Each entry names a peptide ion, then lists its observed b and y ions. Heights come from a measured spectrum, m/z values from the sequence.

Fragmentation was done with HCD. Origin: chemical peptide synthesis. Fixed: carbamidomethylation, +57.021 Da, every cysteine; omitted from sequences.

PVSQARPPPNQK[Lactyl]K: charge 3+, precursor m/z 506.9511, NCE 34
147.11 , 11 y1+
197.13 , 21 b2+
284.16 , 3 b3+
320.18 , 3 b6++
347.23 , 18 y2+
368.71 , 2 b7++
392.22 , 2 y6++
417.24 , 2 b8++
440.75 , 4 y7++
475.29 , 2 y3+
518.80 , 3 y8++
554.32 , 6 y9++
589.33 , 4 y4+
618.35 , 6 y10++
639.36 , 7 b6+
661.86 , 100 y11++
686.38 , 7 y5+
711.40 , 42 y12++
783.44 , 9 y6+
880.49 , 35 y7+
1107.63 , 3 y9+

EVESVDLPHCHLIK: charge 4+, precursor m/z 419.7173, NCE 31
147.11 , 39 y1+
187.14 , 18 y3++
224.13 , 1 y5+++
229.12 , 15 b2+
260.20 , 10 y2+
302.17 , 3 y7+++
358.16 , 2 b3+
378.20 , 4 y9+++
404.22 , 30 y6++
411.23 , 15 y10+++
440.24 , 3 y11+++
445.19 , 2 b4+
452.74 , 100 y7++
483.25 , 1 y12+++
509.29 , 21 y8++
510.34 , 5 y4+
566.80 , 60 y9++
616.33 , 14 y10++
659.85 , 4 y11++
670.37 , 18 y5+
807.43 , 10 y6+
904.48 , 10 y7+

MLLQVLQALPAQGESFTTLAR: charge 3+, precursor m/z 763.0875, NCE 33
175.12 , 88 y1+
245.13 , 18 b2+
358.22 , 14 b3+
639.33 , 22 y12++
795.44 , 35 y7+
897.52 , 16 b8+
981.50 , 85 y9+
1109.56 , 21 y10+
1180.60 , 24 y11+
1277.65 , 100 y12+

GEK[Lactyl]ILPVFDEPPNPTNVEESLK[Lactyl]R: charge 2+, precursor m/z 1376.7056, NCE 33
175.12 , 7 y1+
187.07 , 4 b2+
387.19 , 100 b3+
500.27 , 37 b4+
575.35 , 9 y4+
613.36 , 11 b5+
704.39 , 8 y5+
776.90 , 34 y13++
833.44 , 10 y6+
932.50 , 5 y7+
1046.55 , 5 y8+
1244.65 , 29 y10+
1455.74 , 16 y12+
1552.80 , 57 y13+
1681.84 , 11 y14+
1796.87 , 5 y15+

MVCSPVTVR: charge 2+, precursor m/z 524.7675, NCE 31
175.12 , 47 y1+
231.12 , 24 b2+
274.19 , 4 y2+
286.18 , 23 y5++
329.70 , 1 y6++
375.24 , 7 y3+
391.15 , 4 b3+
409.71 , 4 y7++
459.25 , 3 y8++
474.30 , 4 y4+
478.18 , 1 b4+
571.36 , 36 y5+
658.39 , 28 y6+
818.42 , 100 y7+
917.49 , 6 y8+